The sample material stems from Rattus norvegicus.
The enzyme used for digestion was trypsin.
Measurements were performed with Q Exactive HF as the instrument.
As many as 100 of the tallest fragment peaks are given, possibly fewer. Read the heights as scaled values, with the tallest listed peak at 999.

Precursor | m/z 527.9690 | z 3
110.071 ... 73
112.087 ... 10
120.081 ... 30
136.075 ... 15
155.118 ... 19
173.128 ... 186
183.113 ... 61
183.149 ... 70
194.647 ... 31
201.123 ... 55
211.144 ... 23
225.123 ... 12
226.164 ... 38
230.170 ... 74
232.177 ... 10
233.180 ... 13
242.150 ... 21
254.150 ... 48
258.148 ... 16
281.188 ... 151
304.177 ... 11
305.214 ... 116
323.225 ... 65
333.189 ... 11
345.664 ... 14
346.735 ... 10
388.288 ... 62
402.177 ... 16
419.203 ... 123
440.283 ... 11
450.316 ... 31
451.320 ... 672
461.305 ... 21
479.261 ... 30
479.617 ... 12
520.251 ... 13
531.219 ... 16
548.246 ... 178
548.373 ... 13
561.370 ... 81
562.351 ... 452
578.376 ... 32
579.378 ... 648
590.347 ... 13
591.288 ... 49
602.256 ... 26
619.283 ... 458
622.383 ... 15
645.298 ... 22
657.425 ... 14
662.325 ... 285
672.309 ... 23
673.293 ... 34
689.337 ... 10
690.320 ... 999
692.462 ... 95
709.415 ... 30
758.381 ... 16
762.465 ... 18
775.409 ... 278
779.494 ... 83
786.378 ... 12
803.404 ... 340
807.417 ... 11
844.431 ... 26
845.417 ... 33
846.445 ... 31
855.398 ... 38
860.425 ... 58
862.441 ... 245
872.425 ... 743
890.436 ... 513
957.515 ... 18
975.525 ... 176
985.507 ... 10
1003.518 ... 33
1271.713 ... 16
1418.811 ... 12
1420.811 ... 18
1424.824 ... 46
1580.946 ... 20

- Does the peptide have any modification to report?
  Yes, it carries a TMTpro tag on K11.

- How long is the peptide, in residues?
  Residues: 11.

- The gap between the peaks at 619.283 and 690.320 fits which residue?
  That is a gap of 71.037, so it matches alanine (A) (residue mass 71.037).

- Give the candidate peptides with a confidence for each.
  1) RFDEAALSIQK[TMTpro] - 99%

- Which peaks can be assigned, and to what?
  m/z 451.32: y1
m/z 226.16: y1++
m/z 579.38: y2
m/z 692.46: y3
m/z 346.74: y3++
m/z 779.49: y4
m/z 304.18: b2
m/z 419.20: b3
m/z 548.25: b4
m/z 619.28: b5
m/z 690.32: b6
m/z 345.66: b6++
m/z 803.40: b7
m/z 890.44: b8
m/z 1003.52: b9
m/z 561.37: y2-H2O
m/z 562.35: y2-NH3
m/z 762.47: y4-NH3
m/z 402.18: b3-NH3
m/z 531.22: b4-NH3
m/z 602.26: b5-NH3
m/z 672.31: b6-H2O
m/z 673.29: b6-NH3
m/z 786.38: b7-NH3
m/z 872.43: b8-H2O
m/z 985.51: b9-H2O
m/z 520.25: a4
m/z 591.29: a5
m/z 662.33: a6
m/z 775.41: a7
m/z 862.44: a8
m/z 975.53: a9
m/z 173.13: internal-LS-CO
m/z 183.11: internal-LS-H2O
m/z 201.12: internal-LS
m/z 242.15: internal-IQ
m/z 112.09: immonium R-NH3
m/z 120.08: immonium F
m/z 305.21: intact tag

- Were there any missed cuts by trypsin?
  1, on the C-terminal side of R1.